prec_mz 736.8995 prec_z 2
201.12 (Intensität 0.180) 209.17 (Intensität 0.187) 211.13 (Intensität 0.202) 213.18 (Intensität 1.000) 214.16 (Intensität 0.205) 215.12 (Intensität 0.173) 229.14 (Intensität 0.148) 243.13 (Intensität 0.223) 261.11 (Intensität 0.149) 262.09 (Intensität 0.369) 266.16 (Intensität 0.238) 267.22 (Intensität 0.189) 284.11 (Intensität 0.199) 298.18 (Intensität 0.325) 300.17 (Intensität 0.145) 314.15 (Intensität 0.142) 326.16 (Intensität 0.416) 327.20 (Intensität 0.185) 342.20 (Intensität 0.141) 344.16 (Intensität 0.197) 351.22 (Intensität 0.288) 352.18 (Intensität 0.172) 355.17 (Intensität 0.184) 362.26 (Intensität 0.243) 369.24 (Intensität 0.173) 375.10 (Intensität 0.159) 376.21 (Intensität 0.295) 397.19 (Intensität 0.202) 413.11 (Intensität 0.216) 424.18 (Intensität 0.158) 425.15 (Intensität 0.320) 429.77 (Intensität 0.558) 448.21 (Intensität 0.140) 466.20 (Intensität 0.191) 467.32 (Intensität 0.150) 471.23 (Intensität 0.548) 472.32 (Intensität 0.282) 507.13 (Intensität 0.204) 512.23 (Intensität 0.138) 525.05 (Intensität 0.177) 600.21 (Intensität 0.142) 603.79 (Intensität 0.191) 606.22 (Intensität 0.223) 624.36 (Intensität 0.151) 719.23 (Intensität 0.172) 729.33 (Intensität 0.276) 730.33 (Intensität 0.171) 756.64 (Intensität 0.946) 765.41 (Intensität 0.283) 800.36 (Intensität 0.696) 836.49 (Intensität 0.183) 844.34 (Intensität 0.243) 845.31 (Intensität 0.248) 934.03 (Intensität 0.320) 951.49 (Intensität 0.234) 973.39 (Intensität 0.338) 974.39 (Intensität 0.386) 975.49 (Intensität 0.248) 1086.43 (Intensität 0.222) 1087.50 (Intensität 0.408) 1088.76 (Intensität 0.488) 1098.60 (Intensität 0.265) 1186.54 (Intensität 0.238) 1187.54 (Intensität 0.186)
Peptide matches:
1) GGFLFDAPLSAHLK: high, 90%
PTMs: none | Chemical formula: C70H105N17O18 | Calculated mass: 1471.7823 Da | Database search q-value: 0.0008 | Source protein: Putative sugar kinase YoaC (yoaC, O34861) | Observed mass: 1471.784 Da
Assigned peaks: 243.13 is y2-NH3, 262.09 is b3, 375.10 is b4, 397.19 is y3, 765.41 is y7, 836.49 is y8, 951.49 is y9, 1098.60 is y10

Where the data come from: The sample originates from Bacillus subtilis subsp. subtilis NCIB 3610 = ATCC 6051 = DSM 10. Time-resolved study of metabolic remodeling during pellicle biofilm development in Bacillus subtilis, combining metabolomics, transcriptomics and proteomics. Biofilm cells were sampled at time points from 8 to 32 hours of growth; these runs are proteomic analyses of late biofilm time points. Conditions of this sample: strain: NCIB 3610; material: pellicle biofilm cells; time: 32 h. Proteins were cut into peptides with trypsin. Ion dissociation was performed by HCD. Expect fragment mass errors of up to 0.5 m/z.